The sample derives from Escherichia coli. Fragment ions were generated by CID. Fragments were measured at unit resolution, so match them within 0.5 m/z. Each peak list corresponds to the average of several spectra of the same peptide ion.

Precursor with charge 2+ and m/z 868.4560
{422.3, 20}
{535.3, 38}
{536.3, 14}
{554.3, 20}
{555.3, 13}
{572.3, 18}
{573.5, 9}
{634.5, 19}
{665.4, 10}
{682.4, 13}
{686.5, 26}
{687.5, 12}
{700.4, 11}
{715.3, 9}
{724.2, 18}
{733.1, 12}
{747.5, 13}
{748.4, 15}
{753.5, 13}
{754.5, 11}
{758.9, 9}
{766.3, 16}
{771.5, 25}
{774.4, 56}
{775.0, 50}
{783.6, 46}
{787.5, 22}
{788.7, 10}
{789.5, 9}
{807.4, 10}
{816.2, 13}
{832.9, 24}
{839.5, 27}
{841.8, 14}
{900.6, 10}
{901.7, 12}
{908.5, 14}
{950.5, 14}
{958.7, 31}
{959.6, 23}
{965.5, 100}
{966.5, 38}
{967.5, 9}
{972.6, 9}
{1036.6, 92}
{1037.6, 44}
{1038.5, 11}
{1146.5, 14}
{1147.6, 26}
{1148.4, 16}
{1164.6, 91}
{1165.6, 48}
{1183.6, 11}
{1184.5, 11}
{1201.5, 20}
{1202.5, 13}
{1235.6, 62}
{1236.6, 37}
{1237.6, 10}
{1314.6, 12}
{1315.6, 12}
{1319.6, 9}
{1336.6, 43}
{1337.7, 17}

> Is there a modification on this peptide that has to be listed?
The answer is no.

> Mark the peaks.
y4	422.3
y5	535.3
y5 iso1	536.3
b6-H2O	554.3
b6	572.3
y6	634.5
b7-H2O	682.4
b7	700.4
y14^2+	733.1
y7	747.5
b8-H2O	753.5
b8	771.5
y15^2+	783.6
y16^2+	832.9
y9	965.5
y9 iso1	966.5
y10	1036.6
y10 iso1	1037.6
y11-NH3	1147.6
y11-NH3 iso1	1148.4
y11	1164.6
y11 iso1	1165.6
b12-H2O	1183.6
b12-NH3	1184.5
b12	1201.5
b12 iso1	1202.5
y12	1235.6
y12 iso1	1236.6
b13	1314.6
y13	1336.6
y13 iso1	1337.7

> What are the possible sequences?
AVTQTAQACDLVIFGAK (confidence 99%)

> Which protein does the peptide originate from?
Glucose-6-phosphate 1-dehydrogenase (zwf, P0AC53), residues 2 to 18.

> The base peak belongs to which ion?
It is y9 at m/z 965.5: the last 9 residues (CDLVIFGAK), charge 1+.

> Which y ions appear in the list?
y4, y5, y6, y7, y9, y10, y11, y12, y13, y14, y15 and y16.

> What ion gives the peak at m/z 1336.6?
At m/z 1336.6 the ion is y13, which denotes the last 13 residues (TAQACDLVIFGAK), charge 1+.